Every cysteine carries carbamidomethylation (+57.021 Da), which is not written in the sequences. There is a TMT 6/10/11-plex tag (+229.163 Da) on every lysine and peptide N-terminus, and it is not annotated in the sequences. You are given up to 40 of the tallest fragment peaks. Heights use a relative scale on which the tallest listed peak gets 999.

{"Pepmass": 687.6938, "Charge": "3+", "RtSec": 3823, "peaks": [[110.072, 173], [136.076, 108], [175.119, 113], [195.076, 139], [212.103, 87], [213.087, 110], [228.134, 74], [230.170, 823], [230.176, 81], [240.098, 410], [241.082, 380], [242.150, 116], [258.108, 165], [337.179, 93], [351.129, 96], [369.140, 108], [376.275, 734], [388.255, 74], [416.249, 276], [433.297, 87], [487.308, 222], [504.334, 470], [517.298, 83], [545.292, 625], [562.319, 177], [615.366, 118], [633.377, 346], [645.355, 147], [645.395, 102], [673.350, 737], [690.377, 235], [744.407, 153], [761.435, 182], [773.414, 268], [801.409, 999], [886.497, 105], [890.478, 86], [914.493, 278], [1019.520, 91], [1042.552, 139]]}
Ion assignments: 230.17 [whole tag], 240.10 [internal EQ-18], 242.15 [internal QL], 258.11 [internal EQ], 376.28 [y1], 388.26 [a1], 416.25 [b1], 487.31 [y2-17], 504.33 [y2], 517.30 [a2], 545.29 [b2], 615.37 [y3-18], 633.38 [y3], 645.36 [a3], 673.35 [b3], 744.41 [y4-17], 761.44 [y4], 773.41 [a4], 801.41 [b4], 886.50 [a5], 890.48 [y5], 914.49 [b5], 1019.52 [y6], 1042.55 [b6]
ID: WEQQLQEEQEQK, probability 99%
Chemical formula: C84[13C]8H143N21[15N]2O30
Precursor error: +0.7 ppm
Backbone bonds with an ion: 11 of 11
Protein match: LIM domain only protein 7 (LMO7, Q8WWI1)
Protein positions: 1350-1361
Taxon: Homo sapiens
Measured neutral mass: 2060.060 Da

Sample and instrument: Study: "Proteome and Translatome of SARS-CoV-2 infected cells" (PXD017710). This one is from Homo sapiens. Recorded for this sample: run type: fraction series; material: cells; fraction: 2. Protease for the digest: trypsin. Precursors were fragmented using HCD; instrument: Q Exactive HF.